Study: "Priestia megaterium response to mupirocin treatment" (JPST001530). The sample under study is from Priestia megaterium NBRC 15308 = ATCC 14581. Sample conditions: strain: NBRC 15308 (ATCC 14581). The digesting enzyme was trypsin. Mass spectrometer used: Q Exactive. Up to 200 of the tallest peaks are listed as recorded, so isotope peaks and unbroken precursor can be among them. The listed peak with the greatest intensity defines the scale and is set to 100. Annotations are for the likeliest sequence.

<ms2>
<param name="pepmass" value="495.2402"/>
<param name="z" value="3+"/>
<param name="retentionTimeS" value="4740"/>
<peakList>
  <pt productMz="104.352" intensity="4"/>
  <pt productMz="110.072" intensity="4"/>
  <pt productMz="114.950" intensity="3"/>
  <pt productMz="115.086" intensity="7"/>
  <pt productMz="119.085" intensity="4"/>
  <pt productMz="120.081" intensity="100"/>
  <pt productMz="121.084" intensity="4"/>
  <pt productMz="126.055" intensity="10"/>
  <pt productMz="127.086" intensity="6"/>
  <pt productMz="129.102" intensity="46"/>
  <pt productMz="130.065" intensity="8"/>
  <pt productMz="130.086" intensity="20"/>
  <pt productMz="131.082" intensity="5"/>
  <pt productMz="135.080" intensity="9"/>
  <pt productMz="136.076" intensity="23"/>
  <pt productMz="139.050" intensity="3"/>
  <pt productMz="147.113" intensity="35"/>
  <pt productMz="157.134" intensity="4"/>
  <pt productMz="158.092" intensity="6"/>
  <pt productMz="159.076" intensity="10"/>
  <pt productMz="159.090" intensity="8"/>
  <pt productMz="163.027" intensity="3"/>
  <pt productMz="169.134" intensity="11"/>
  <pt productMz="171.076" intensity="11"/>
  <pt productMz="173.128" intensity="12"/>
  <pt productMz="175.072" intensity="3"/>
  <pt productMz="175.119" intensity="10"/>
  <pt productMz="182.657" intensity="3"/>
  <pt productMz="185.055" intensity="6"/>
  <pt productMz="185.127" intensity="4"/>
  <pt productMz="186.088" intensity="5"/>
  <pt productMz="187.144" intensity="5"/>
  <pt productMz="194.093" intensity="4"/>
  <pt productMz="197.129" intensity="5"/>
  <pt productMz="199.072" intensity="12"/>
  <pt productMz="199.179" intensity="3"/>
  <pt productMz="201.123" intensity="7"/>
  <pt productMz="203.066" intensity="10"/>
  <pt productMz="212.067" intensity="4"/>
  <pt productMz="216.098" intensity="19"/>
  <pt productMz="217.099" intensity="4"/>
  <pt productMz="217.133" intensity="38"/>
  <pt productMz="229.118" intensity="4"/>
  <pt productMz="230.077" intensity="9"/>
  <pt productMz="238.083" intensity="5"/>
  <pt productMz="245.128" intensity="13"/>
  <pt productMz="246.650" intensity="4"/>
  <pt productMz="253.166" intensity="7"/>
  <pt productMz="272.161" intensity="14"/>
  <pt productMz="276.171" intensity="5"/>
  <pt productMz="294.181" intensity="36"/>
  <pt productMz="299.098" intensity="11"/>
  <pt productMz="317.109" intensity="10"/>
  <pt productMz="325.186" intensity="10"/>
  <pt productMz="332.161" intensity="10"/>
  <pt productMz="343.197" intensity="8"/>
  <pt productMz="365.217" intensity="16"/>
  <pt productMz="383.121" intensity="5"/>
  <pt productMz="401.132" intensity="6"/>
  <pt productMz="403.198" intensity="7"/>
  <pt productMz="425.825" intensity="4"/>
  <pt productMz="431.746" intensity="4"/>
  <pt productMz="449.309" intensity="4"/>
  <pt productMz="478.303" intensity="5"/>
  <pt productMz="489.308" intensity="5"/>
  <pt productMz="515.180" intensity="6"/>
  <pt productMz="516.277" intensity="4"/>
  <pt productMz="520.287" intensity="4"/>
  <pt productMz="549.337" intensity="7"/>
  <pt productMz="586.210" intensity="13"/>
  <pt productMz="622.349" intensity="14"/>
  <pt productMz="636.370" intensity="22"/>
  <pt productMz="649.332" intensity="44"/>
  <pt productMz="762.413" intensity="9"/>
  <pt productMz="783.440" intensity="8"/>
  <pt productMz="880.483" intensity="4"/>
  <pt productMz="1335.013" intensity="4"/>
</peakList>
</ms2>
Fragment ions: 147.113 = y1, 294.181 = y2, 365.217 = y3, 478.303 = y4, 549.337 = y5, 636.370 = y6, 783.440 = y7, 880.483 = y8, 129.102 = y1-H2O, 130.086 = y1-NH3, 276.171 = y2-H2O, 431.746 = y8-H2O^2+, 199.072 = b2-H2O, 401.132 = b4-H2O, 515.180 = b5-H2O, 586.210 = b6-H2O, 272.161 = int SAL, 299.098 = int SDN-H2O, 317.109 = int SDN, 332.161 = int PFS, 343.197 = int SALA, 403.198 = int APFS, 516.277 = int PFSAL, 120.081 = immonium F, 121.084 = immonium F isotope
Possible peptides:
  ESSDNAPFSALAFK (prob. 0.99)
Mods: none | Formula: C66H98N16O23 | Monoisotopic mass: 1482.6991 Da | Matched intensity: 49% | Bonds covered: 8 of 13 | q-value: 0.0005 | Protein: Elongation factor G (fusA, A0A0B6ALB8) | Neutral mass: 1482.699 Da